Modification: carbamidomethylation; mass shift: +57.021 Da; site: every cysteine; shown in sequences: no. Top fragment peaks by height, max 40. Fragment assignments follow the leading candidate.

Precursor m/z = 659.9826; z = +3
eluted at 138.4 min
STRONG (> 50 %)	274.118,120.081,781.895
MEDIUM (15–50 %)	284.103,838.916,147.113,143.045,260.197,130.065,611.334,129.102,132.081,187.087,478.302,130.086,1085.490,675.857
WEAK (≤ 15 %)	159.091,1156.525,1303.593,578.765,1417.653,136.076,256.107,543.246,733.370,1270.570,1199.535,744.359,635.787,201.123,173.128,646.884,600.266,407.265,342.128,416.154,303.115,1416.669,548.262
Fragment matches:
ion	m/z
y1	147.113
y2	260.197
y3	407.265
y4	478.302
y10++	611.334
y11++	675.857
y12++	733.370
y13++	781.895
y14++	838.916
b3	416.154
y1-H2O	129.102
y1-NH3	130.086
b2-H2O	284.103
a2	274.118
PDE internal	342.128
imm F	120.081
imm W	159.091
Plausible peptides: {"DWNPDEPRDFIDAFLK": "very strong, 99%"}
Formula: C91H128N22O28
Precursor mass error: -0.4 ppm
Intensity explained: 65%
Backbone bonds with an ion: 9 of 15
From protein: Cytochrome P450 2J6 (Cyp2j6, O54750)
Residues: 268-283
Species: Mus musculus
Order not shown by the fragments: D1-W2, P7-D12

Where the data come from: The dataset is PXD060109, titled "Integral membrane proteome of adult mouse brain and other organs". Material from Mus musculus was analysed. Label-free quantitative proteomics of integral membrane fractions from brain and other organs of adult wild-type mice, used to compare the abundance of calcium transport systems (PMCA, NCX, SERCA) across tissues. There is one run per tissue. Experimental condition: genotype: wild type; material: intestine; extract: integral membrane fraction (carbonate-extracted); time: adult. The peptides result from digestion with trypsin.